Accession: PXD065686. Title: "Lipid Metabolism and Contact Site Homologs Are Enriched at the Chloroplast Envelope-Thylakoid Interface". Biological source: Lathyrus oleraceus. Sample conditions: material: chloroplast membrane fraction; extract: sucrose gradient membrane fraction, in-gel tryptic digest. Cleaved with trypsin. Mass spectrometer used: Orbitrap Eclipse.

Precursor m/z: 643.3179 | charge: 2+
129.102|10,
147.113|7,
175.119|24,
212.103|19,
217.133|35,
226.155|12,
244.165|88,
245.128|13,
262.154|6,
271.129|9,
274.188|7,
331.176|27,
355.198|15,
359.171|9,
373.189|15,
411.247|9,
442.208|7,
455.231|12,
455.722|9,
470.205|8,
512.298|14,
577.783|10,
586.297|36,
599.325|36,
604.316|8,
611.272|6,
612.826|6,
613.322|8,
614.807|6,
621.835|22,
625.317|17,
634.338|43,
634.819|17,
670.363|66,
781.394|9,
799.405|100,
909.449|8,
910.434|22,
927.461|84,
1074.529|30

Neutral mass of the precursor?
That works out to 1284.621 Da: (m/z − 1.00728) × 2.

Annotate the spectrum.
y1 +R (175.119); y2 +V (274.188); y3 +H (411.247); y4 +T (512.298); y5 +S (599.325); y6 +A (670.363); y7 +E (799.405); y8 +Q (927.461); y9 +F (1074.529); y10++ +P (586.297); y11++ +G (614.807); b3 +GGP (212.103); b4 +F (359.171); y7-H2O (781.394); y8-H2O (909.449); y8-NH3 (910.434); y8-H2O++ (455.231); y8-NH3++ (455.722); y10-NH3++ (577.783); b5-NH3 (470.205); a4 (331.176); int PF-CO (217.133); int PF (245.128); int PFQ (373.189)

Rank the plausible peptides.
GGPFQEASTHVR 99%

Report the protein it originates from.
Uncharacterized protein (KIW84_050406, A0A9D5AC14, Pisum sativum), residues 65 to 76.